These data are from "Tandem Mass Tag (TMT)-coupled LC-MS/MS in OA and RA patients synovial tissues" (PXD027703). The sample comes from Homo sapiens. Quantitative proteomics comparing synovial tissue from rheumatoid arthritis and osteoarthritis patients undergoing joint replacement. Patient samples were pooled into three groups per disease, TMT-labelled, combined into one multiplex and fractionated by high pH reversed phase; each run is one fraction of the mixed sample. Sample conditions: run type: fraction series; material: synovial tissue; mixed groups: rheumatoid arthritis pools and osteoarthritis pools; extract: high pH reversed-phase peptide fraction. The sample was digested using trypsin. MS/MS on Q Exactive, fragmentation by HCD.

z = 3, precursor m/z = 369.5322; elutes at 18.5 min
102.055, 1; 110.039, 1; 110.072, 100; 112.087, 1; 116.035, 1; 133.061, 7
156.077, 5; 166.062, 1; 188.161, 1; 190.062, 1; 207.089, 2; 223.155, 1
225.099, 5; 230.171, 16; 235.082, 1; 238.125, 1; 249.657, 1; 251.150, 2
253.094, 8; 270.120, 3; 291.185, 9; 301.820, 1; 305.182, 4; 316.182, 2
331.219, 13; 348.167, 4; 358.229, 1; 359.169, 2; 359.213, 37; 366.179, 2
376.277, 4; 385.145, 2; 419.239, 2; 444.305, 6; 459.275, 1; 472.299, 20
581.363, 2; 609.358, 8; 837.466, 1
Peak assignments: 102.055 [E immonium], 110.072 [H immonium], 116.035 [y1-NH3], 133.061 [y1], 223.155 [int. LH-CO], 230.171 [tag ion], 251.150 [int. LH], 253.094 [y2-NH3], 270.120 [y2], 305.182 [b3++], 331.219 [a1], 359.213 [b1], 366.179 [y6-NH3++], 385.145 [y3], 419.239 [b5++], 444.305 [a2], 472.299 [b2], 581.363 [a3], 609.358 [b3], 837.466 [b5]
Rank 1: [+229.1629]-ELHLDHN (prob. 98%)
PTMs: a TMT 6/10/11-plex tag on the N-terminus; Chemical formula: C45[13C]4H76N13[15N]O15; Calculated mass: 1105.5719 Da; Backbone bonds with an ion: 6 of 6; Stretches of unproven order: none